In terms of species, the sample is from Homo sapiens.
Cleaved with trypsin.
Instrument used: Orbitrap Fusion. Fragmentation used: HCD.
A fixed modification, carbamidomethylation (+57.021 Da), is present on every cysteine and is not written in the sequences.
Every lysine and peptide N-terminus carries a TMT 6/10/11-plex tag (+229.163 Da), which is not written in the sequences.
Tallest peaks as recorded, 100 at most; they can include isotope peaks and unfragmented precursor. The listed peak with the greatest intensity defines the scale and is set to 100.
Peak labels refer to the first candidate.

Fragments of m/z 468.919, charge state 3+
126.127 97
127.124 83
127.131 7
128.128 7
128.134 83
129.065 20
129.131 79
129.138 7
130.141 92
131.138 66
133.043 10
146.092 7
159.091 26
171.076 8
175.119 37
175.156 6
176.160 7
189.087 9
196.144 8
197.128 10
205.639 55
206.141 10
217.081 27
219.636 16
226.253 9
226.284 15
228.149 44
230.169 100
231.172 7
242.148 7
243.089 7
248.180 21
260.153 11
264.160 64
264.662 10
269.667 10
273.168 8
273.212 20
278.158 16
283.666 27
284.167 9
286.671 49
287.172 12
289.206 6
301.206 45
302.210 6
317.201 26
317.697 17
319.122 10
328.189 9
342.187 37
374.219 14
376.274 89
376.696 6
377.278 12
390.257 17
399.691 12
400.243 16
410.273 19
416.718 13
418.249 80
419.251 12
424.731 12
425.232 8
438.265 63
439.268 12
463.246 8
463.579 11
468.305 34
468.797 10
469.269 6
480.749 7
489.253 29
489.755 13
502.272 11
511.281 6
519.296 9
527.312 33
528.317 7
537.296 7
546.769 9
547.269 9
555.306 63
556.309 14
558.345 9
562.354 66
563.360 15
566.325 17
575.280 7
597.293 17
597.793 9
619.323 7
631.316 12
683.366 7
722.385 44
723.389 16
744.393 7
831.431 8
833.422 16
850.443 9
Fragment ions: 376.274 y1, 562.354 y2, 722.385 y3, 850.443 y4, 317.201 b1, 418.249 b2, 555.306 b3, 278.158 b3^2, 683.366 b4, 342.187 b4^2, 273.168 y2-NH3^2, 833.422 y4-NH3, 400.243 b2-H2O, 537.296 b3-H2O, 289.206 a1, 390.257 a2, 527.312 a3, 463.246 prec-NH3^3, 133.043 Imm-C(cam), 159.091 Imm-W, 230.169 tag ion, 126.127 tag reporter, 127.124 tag reporter, 127.131 tag reporter, 128.128 tag reporter, 128.134 tag reporter, 129.131 tag reporter, 129.138 tag reporter, 130.141 tag reporter, 131.138 tag reporter, 231.172 tag ion 13C, 377.278 y1 13C, 419.251 b2 13C, 463.579 prec-NH3^3 13C, 528.317 a3 13C, 556.309 b3 13C, 563.360 y2 13C, 723.389 y3 13C
Peptide: STHQCWK
Est. probability: 0.99
Calculated mass: 1403.7385 Da
Intensity explained: 56%
Organism: Homo sapiens
Observed mass: 1403.735 Da
Residues the ladder does not order: none